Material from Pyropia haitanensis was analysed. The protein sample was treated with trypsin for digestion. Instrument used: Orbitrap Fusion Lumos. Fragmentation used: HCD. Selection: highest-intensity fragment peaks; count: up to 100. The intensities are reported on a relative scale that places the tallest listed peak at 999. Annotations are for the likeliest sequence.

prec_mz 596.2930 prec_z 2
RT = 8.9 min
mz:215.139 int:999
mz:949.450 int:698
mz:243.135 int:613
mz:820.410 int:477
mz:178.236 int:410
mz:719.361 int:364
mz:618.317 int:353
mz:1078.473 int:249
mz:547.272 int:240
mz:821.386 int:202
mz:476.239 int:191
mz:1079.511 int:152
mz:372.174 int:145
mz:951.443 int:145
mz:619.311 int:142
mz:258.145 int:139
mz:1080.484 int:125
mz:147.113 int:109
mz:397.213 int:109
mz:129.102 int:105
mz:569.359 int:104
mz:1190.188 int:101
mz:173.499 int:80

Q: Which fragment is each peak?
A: y1 at 147.113 | y4 at 476.239 | y5 at 547.272 | y6 at 618.317 | y7 at 719.361 | y8 at 820.410 | y9 at 949.450 | y10 at 1078.473 | b2 at 243.135 | b3 at 372.174 | y1-H2O at 129.102 | y2-H2O at 258.145 | a2 at 215.139

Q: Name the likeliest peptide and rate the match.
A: LEETTAAAEEK (99%)

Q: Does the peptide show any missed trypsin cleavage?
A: No.

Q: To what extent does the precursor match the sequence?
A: By calculation the m/z is 596.2906, which means an error of +4.0 ppm.